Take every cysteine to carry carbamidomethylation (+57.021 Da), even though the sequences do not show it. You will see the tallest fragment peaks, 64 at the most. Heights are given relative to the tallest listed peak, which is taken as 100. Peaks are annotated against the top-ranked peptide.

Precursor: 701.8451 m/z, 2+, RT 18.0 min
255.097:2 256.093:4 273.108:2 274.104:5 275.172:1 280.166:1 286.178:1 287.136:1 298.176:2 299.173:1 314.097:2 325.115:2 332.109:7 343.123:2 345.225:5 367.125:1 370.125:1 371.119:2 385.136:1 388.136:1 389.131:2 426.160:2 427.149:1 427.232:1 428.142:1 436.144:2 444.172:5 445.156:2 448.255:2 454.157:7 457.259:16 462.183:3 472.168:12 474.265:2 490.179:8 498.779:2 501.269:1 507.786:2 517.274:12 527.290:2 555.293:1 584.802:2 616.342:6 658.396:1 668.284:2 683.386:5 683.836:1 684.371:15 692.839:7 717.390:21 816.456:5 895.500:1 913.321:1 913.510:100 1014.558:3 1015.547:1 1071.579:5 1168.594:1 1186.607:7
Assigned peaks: 345.225 -> y3, 517.274 -> y5, 616.342 -> y6, 717.390 -> y7, 816.456 -> y8, 913.510 -> y9, 457.259 -> y9++, 1014.558 -> y10, 507.786 -> y10++, 1071.579 -> y11, 1186.607 -> y12, 332.109 -> b3, 389.131 -> b4, 490.179 -> b5, 895.500 -> y9-H2O, 448.255 -> y9-H2O++, 498.779 -> y10-H2O++, 527.290 -> y11-H2O++, 1168.594 -> y12-H2O, 584.802 -> y12-H2O++, 314.097 -> b3-H2O, 371.119 -> b4-H2O, 472.168 -> b5-H2O, 668.284 -> b7-H2O, 462.183 -> a5, 692.839 -> precursor-H2O++, 256.093 -> internal-DGT-H2O, 274.104 -> internal-DGT, 280.166 -> internal-TPV-H2O, 298.176 -> internal-TPV
ID: SEDGTPVTVGDVAR
Confidence: secure, 99%
Not ruled out: nothing close
PTMs: none
Chemical formula: C57H95N17O24
Calculated monoisotopic mass: 1401.6736 Da
Mass error: +1.5 ppm
Cleavages seen: 9 of 13
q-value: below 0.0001
From protein: Heavy metal efflux pump, CzcA family (MXAN_7437, Q1CVN1)
Residues: 246-259
Species: Myxococcus xanthus
Residues whose order the peaks leave open: S1-E2, G10-D11, V12-R14

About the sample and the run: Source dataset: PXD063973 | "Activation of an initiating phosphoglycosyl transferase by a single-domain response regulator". Species: Myxococcus xanthus DK 1622. Sample conditions: strain: DK1622 background; material: cells. Digestion: trypsin. Note that the data were acquired on Orbitrap Exploris 480 with HCD fragmentation.